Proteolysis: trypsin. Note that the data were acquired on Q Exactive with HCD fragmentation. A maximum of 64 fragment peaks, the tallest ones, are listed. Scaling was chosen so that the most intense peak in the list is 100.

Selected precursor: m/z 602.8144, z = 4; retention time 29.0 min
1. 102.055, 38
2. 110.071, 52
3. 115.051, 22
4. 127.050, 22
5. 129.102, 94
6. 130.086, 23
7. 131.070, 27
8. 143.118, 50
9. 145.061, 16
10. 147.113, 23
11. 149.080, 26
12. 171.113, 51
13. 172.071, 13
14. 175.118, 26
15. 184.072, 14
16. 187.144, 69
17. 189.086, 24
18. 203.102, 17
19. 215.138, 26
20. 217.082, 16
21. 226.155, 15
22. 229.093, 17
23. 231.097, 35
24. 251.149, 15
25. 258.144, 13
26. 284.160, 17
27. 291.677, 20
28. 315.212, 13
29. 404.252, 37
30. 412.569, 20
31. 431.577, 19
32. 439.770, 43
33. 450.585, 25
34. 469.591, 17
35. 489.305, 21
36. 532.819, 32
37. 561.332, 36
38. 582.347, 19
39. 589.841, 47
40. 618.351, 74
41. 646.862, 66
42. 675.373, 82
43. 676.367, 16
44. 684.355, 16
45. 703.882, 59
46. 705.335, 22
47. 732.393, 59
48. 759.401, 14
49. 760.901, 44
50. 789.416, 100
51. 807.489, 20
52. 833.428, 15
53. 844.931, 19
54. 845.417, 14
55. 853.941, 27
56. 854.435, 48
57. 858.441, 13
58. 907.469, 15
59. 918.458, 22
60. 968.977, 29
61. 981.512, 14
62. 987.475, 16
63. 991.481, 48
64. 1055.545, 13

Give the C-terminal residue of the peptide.
Arginine, i.e. R.

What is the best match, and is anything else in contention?
VASTLTEEGGGGGGGGGSVAPKPPRGR
Conf.: secure
Close rivals: none close

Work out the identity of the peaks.
- y1, 175.12
- y3+++, 130.09
- y5, 582.35
- y5++, 291.68
- y7, 807.49
- y7++, 404.25
- y8++, 439.77
- y9++, 489.31
- y10++, 532.82
- y11++, 561.33
- y12++, 589.84
- y13++, 618.35
- y13+++, 412.57
- y14++, 646.86
- y14+++, 431.58
- y15++, 675.37
- y15+++, 450.59
- y16++, 703.88
- y16+++, 469.59
- y17++, 732.39
- y18++, 760.90
- y19++, 789.42
- y20++, 853.94
- y21++, 918.46
- y22++, 968.98
- b2, 171.11
- b3, 258.14
- y20-H2O++, 844.93
- y20-NH3++, 845.42
- b7-H2O, 684.36
- a2, 143.12
- internal-GG, 115.05
- internal-GS-H2O, 127.05
- internal-GS, 145.06
- internal-GGG, 172.07
- internal-TL-CO, 187.14
- internal-ST, 189.09
- internal-TE-CO, 203.10
- internal-TL, 215.14
- internal-PK, 226.16
- internal-GGGG, 229.09
- internal-TE, 231.10
- imm. E, 102.06
- y20++ isotope, 854.44

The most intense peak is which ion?
The peak at m/z 789.416 is the ion y19++, which here means the last 19 residues (GGGGGGGGGSVAPKPPRGR), charge 2+.

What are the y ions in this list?
y1, y3, y5, y7, y8, y9, y10, y11, y12, y13, y14, y15, y16, y17, y18, y19, y20, y21 and y22.

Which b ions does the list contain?
b2 and b3.

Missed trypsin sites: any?
1; cleavage was missed after R25.